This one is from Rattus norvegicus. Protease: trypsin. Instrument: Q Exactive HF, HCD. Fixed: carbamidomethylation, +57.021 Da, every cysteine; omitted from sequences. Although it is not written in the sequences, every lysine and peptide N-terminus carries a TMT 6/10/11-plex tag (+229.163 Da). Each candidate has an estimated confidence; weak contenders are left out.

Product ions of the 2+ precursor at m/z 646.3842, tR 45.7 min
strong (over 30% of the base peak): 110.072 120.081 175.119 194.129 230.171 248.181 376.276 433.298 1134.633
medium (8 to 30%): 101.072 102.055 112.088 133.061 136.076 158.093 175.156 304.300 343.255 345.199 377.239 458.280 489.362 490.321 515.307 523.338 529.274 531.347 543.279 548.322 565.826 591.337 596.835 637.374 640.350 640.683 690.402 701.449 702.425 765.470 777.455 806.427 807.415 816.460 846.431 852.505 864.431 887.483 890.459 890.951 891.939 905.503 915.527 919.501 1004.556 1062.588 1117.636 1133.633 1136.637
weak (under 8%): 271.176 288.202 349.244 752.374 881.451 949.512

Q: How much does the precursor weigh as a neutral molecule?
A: In daltons, 1290.754, from (m/z − 1.00728) × 2.

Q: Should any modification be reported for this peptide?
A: No modifications to list.

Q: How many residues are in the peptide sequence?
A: Length: 9 residues.

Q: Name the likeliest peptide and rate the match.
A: FVDVSQVIR [99%]

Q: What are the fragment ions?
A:
101.072	immonium Q
112.088	immonium R-NH3
120.081	immonium F
158.093	y1-NH3
175.119	y1
230.171	tag ion
271.176	y2-NH3
288.202	y2
349.244	a1
377.239	b1
591.337	b3
637.374	precursor-H2O 2+
690.402	b4
816.460	y7
887.483	b6-H2O
905.503	b6
915.527	y8
1004.556	b7
1117.636	b8

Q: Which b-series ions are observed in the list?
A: b1, b3, b4, b6, b7 and b8.